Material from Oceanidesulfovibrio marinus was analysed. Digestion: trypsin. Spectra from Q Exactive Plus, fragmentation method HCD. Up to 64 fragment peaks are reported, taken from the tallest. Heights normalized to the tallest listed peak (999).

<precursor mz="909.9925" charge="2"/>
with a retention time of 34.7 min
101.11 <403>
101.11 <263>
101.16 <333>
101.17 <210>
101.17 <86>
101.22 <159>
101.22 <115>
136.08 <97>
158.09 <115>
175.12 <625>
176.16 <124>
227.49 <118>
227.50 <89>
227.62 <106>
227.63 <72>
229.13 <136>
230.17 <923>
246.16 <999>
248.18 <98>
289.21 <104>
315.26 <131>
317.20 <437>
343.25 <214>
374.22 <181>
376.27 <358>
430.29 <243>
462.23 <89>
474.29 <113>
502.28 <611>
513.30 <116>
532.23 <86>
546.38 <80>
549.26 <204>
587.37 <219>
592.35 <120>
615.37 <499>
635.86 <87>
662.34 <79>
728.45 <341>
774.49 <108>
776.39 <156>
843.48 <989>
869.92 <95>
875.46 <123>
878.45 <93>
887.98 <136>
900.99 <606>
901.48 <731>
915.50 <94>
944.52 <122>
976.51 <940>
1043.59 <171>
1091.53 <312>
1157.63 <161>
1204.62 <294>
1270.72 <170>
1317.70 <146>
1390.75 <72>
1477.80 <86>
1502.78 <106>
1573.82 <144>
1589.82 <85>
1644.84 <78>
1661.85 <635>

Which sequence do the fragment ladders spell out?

In neutral form, the 2+ precursor at m/z 909.9925 has a mass of 1817.970 Da.

In the y series, reading runs from the C-terminus and begins at water plus a proton (19.018):
y1 175.12: +156.10 = R
y2 246.16: +71.04 = A
y4 462.23: +216.07 = possibly D + T, or E + S (order not shown)
y5 549.26: +87.03 = S
y6 662.34: +113.08 = L/I
y7 776.39: +114.05 = N
y8 875.46: +99.07 = V
y9 976.51: +101.05 = T
y10 1091.53: +115.02 = D
y11 1204.62: +113.09 = L/I
y12 1317.70: +113.08 = L/I
y14 1502.78: +185.08 = possibly A + N, or G + Q (order not shown)
From the final y ion to the whole peptide (MH+): 316.20 = S with the terminal +229.16

b-ion ladder, read starting at the N-terminus, from a single proton (1.007):
b1 317.20: +316.19 = S with the terminal +229.16
b2 374.22: +57.02 = G
b3 502.28: +128.06 = Q
b4 615.37: +113.09 = L/I
b5 728.45: +113.08 = L/I
b6 843.48: +115.03 = D
b7 944.52: +101.04 = T
b8 1043.59: +99.07 = V
b9 1157.63: +114.04 = N
b10 1270.72: +113.09 = L/I
b(n) 1573.82: +303.10 = a gap that this step does not resolve
Remainder from the last b ion to MH+ minus water: 227.15 = possibly A + R (order not shown)

That gives [+229.1629]-SGQLLDTVNLS{216.07}AR; these steps do not settle the rest. Any L could be I.

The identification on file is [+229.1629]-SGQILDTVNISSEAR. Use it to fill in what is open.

Gap 216.07 -> SE (216.075)
Peptide mass: 1817.969 Da (calculated).

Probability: 99%
Fragment ions: y1 +R = 175.12; y2 +A = 246.16; y4 +SE = 462.23; y5 +S = 549.26; y6 +I = 662.34; y7 +N = 776.39; y8 +V = 875.46; y9 +T = 976.51; y10 +D = 1091.53; y11 +L = 1204.62; y12 +I = 1317.70; y14 +GQ = 1502.78; b1 +[+229.1629]-S = 317.20; b2 +G = 374.22; b3 +Q = 502.28; b4 +I = 615.37; b5 +L = 728.45; b6 +D = 843.48; b7 +T = 944.52; b8 +V = 1043.59; b9 +N = 1157.63; b10 +I = 1270.72; b13 +SSE = 1573.82; y1-NH3 = 158.09; y2-NH3 = 229.13; y5-NH3 = 532.23; a1 = 289.21; a3 = 474.29; a4 = 587.37; p-H2O++ = 900.99; p-NH3++ = 901.48; cleaved tag = 230.17